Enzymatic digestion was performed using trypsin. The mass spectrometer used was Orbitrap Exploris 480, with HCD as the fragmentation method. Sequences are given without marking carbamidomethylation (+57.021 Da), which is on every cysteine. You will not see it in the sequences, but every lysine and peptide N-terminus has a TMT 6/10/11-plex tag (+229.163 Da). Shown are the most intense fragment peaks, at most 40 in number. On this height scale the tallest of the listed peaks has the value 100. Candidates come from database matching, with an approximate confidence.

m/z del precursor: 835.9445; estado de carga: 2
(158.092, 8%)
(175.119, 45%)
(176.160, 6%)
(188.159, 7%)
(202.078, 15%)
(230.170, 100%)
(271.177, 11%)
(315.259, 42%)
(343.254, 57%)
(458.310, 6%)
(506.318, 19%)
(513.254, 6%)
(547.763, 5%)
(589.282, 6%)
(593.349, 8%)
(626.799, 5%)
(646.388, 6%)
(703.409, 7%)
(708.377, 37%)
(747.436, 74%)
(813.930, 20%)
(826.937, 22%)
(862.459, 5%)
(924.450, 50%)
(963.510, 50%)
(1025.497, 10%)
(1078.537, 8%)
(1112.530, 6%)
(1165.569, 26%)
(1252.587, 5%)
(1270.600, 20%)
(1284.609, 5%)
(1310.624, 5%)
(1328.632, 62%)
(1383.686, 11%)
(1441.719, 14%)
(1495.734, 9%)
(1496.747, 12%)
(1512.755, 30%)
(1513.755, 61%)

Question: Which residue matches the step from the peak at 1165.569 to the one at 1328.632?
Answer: For a gap of 163.063, the match is tyrosine (Y), with residue mass 163.063.

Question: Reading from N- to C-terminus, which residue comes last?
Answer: R, that is, arginine.

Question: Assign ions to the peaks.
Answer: 175.119 is y1 +R; 458.310 is y4 +GLL; 646.388 is y6 +ST; 747.436 is y7 +T; 862.459 is y8 +D; 963.510 is y9 +T; 1078.537 is y10 +D; 1165.569 is y11 +S; 1328.632 is y12 +Y; 343.254 is b1 +I; 506.318 is b2 +Y; 593.349 is b3 +S; 708.377 is b4 +D; 924.450 is b6 +TD; 1025.497 is b7 +T; 1112.530 is b8 +S; 1270.600 is b10 +TG; 1383.686 is b11 +L; 158.092 is y1-NH3; 271.177 is y2-NH3; 1310.624 is y12-H2O; 1252.587 is b10-H2O; 315.259 is a1; 826.937 is p-H2O²⁺; 230.170 is cleaved tag

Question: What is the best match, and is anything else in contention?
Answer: IYSDTDTSTGLLR
ID confidence: 99%
Other contenders: none close

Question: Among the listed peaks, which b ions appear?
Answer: b1, b2, b3, b4, b6, b7, b8, b10 and b11.

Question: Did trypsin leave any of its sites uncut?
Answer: Missed sites: 0.

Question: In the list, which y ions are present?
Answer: y1, y4, y6, y7, y8, y9, y10, y11 and y12.

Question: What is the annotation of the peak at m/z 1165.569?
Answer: m/z 1165.569, ion y11, the last 11 residues (SDTDTSTGLLR), charge 1+.